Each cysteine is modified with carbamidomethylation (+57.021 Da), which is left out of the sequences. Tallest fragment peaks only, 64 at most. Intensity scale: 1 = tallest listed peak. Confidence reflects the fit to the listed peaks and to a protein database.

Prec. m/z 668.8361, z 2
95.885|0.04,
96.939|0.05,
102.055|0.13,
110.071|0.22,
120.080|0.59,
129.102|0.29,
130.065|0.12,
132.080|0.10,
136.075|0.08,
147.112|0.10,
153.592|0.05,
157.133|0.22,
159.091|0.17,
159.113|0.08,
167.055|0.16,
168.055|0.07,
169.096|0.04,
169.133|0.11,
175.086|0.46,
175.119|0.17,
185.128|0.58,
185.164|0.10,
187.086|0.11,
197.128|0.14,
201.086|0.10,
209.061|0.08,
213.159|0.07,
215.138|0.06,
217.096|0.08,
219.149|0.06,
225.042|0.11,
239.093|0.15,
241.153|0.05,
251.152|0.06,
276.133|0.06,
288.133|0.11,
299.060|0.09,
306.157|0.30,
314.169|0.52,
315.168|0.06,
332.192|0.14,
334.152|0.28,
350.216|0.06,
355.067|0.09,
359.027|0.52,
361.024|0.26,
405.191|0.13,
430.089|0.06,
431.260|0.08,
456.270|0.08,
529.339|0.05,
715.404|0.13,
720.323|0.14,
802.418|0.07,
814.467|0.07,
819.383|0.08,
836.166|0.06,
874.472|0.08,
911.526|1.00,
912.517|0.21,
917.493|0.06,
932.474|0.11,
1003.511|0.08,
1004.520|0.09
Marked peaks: {"y1": 147.112, "y3": 332.192, "y4": 431.260, "y6": 720.323, "y7": 819.383, "y8": 932.474, "y9": 1003.511, "b2": 334.152, "b3": 405.191, "y1-18": 129.102, "y3-17": 315.168, "a2": 306.157, "imm E": 102.055, "imm F": 120.080, "imm W": 159.091, "y9 M+1": 1004.520}
Call: FWALVECVNAK - 0.99
Calculated mass: 1335.6645 Da
Share of listed intensity explained: 27%
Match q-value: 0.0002
Protein: Phosphatidylethanolamine N-methyltransferase (pmtA, A0A0K2G7A6)
Probable second peptide in the scan: IAEIPVGEALIGR (2+), giving y1 175.119, b2 185.128, b3 314.169, y5 529.339, y7 715.404, y8 814.467, y9 911.526

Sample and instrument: Organism(s): Nitrospira moscoviensis. Peptides were produced with trypsin as the protease. Acquired on Q Exactive.